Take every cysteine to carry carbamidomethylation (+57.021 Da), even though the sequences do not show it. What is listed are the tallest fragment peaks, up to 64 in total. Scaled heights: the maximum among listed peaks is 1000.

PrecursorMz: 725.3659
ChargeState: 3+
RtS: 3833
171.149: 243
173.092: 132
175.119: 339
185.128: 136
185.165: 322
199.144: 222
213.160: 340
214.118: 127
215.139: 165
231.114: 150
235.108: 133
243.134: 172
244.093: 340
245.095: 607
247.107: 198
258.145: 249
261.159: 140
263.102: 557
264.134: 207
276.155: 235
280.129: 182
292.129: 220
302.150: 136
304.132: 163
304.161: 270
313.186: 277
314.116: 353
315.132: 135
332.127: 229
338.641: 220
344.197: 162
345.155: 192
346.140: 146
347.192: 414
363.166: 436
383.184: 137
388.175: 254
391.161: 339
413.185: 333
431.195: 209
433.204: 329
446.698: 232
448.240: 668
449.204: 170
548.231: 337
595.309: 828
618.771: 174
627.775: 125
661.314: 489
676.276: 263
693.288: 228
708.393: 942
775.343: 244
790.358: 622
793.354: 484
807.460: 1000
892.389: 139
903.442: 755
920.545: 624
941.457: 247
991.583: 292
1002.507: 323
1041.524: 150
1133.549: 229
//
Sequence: QYAPM(ox)SVFDQALVIFTAEK (secure)
PTMs: oxidation on M5
Formula: C100H152N22O30S
Monoisotopic mass: 2173.0765 Da
Precursor error: -0.3 ppm
Bond coverage: 11 of 18
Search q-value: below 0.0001
Protein match: ATP synthase subunit alpha (atpA, B6EHT9)
Position in protein: 435-453
Neutral mass: 2173.076 Da
Ions assigned: y2 (276.155) | y3 (347.192) | y4 (448.240) | y5 (595.309) | y6 (708.393) | y7 (807.460) | y8 (920.545) | y9 (991.583) | b2 (292.129) | b3 (363.166) | b7 (793.354) | y2-H2O (258.145) | b3-H2O (345.155) | b3-NH3 (346.140) | b6-H2O (676.276) | b7-H2O (775.343) | a2 (264.134) | internal-PM(ox)S-H2O (314.116) | internal-DQA (315.132) | internal-PM(ox)S (332.127) | internal-FDQ (391.161) | internal-PM(ox)SV (431.195) | internal-SVFD (449.204) | internal-PM(ox)SVFD (693.288)
Likely co-fragmented peptide: VVNVGDEVEVMVLEIDEER, charge 3, m/z 725.03; its peaks: y1 (175.119) | b2 (199.144) | y2 (304.161) | b3 (313.186) | y3 (433.204) | y4 (548.231) | y5 (661.314) | y6 (790.358) | y7 (903.442) | b9 (941.457) | y8 (1002.507) | y9 (1133.549)

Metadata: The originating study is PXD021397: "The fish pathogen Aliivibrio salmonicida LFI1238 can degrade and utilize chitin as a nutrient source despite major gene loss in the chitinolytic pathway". The biological source of the sample is Aliivibrio salmonicida LFI1238. Experimental condition: strain: LFI1238; medium: minimal medium with 1% beta-chitin as sole carbon source; time: mid-exponential phase. Proteolysis was carried out with trypsin. Recorded with HCD fragmentation (instrument: Q Exactive).